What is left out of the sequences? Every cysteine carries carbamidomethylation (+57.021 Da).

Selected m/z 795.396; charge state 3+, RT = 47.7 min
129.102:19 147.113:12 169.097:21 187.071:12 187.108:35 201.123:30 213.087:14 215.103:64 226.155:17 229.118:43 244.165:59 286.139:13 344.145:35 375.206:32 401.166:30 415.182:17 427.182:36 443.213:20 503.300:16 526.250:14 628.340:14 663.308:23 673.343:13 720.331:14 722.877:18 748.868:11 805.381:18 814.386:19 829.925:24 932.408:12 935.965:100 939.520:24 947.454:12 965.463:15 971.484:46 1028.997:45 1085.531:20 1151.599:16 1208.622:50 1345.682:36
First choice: VDIDAPDVDVHGPDWHLKMPK - 0.99
Chemical formula: C107H162N28O32S
Calculated mass: 2383.1631 Da
Matched intensity: 85%
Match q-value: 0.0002
Protein's organism: Homo sapiens
Observed mass: 2383.166 Da
Annotated peaks: 129.102 [y(1)-H2O], 147.113 [y(1)], 169.097 [int(AP)], 187.071 [int(DA)], 187.108 [a(2)], 201.123 [int(DI-CO)], 213.087 [int(PD)], 215.103 [b(2)], 226.155 [y(2)-H2O], 229.118 [int(DI)], 244.165 [y(2)], 344.145 [int(DID)], 375.206 [y(3)], 415.182 [int(DIDA)], 427.182 [int(PDVD)], 443.213 [b(4)], 503.300 [y(4)], 526.250 [int(PDVDV)], 663.308 [int(PDVDVH)], 673.343 [y(11)++], 722.877 [y(12)++], 829.925 [y(14)++], 935.965 [y(16)++], 939.520 [y(7)], 971.484 [y(17)++], 1028.997 [y(18)++], 1085.531 [y(19)++], 1151.599 [y(9)], 1208.622 [y(10)], 1345.682 [y(11)]

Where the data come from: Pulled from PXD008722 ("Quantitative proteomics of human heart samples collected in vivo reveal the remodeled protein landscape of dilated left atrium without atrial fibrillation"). Sample organism: Homo sapiens. Conditions of this sample: material: right atrium biopsy; clinical group: mitral valve regurgitation; fraction: 1. The digest was prepared with trypsin. Peptides were fragmented with HCD and the spectra were recorded on Q Exactive.